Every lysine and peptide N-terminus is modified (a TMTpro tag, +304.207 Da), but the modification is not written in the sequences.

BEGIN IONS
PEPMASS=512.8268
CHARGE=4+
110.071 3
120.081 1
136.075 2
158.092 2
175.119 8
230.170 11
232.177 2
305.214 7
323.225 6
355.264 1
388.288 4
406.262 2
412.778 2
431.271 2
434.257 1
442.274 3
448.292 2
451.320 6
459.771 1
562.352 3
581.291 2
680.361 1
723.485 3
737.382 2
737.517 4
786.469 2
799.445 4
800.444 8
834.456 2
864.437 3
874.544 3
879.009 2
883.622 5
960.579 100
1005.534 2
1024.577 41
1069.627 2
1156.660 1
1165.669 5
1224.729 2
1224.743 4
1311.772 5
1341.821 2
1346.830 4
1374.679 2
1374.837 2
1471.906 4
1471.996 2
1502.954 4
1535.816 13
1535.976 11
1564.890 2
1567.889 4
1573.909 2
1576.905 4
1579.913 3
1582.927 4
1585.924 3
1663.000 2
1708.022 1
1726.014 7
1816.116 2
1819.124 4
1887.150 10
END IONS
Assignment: KSPEDKK
Assignment confidence: probable, 90%
Modifications: only the fixed ones | Chemical formula: C67[13C]28H162N14[15N]8O25 | Calculated mass: 2047.2784 Da | Precursor error: -0.1 ppm | Share of listed intensity explained: 11% | Organism: Mus musculus
Identified fragments:
| m/z | ion |
|---|---|
| 305.214 | cleaved tag |
| 451.320 | y1 |
| 1165.669 | b5 |
| 883.622 | y2 |
| 1311.772 | y6 |
| 737.517 | b1 |
| 1224.743 | y5 |
| 412.778 | b2++ |

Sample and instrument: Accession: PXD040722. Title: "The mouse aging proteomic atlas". The analysed material came from Mus musculus. The sample: strain: C57BL/6J; genotype: wild type; mixed in run: ages 6, 15, 24 and 30 months. The sample was digested using trypsin. Instrument = Orbitrap Fusion Lumos.